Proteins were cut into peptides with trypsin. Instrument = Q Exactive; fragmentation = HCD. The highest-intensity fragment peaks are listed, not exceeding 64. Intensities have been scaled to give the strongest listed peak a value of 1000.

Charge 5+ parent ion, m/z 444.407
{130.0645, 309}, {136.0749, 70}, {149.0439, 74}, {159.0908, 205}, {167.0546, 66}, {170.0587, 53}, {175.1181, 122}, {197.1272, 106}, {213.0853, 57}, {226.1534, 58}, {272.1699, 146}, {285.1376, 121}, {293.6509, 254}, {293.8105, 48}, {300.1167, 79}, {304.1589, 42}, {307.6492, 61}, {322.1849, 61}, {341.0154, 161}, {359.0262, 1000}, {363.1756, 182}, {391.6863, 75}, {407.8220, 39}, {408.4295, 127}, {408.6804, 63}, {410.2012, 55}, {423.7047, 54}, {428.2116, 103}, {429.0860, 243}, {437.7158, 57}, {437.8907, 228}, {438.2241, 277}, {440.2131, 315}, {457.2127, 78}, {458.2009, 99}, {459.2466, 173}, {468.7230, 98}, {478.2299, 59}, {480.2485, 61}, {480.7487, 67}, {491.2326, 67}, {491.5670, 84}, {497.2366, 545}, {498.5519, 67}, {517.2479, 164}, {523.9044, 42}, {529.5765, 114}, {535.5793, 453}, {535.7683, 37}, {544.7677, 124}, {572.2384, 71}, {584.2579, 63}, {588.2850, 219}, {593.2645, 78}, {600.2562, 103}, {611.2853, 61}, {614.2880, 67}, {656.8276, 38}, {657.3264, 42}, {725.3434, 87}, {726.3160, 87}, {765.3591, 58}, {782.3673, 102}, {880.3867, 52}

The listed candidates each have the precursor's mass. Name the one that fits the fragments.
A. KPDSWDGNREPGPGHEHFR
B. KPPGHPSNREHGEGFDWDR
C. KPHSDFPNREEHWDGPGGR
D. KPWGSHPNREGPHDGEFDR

The answer is A, KPDSWDGNREPGPGHEHFR. Match counts for b and y ions: 21 for A, 2 for B, 2 for C and 2 for D.

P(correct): 99%
Fragment annotation: 159.0908 [imm(W)]; 175.1181 [y1]; 213.0853 [internal-PD]; 226.1534 [b2]; 293.8105 [y7³⁺]; 300.1167 [internal-PDS]; 307.6492 [b5²⁺]; 322.1849 [y2]; 363.1756 [y5²⁺]; 391.6863 [y6²⁺]; 410.2012 [b4-H2O]; 428.2116 [b4]; 440.2131 [y7²⁺]; 457.2127 [internal-GNRE]; 459.2466 [y3]; 468.7230 [y8²⁺]; 478.2299 [y12³⁺]; 497.2366 [y13³⁺]; 517.2479 [y9²⁺]; 535.5793 [y14³⁺]; 584.2579 [b10-H2O²⁺]; 588.2850 [y4]; 593.2645 [b10²⁺]; 614.2880 [b5]; 725.3434 [y5]; 782.3673 [y6]; 880.3867 [b16²⁺]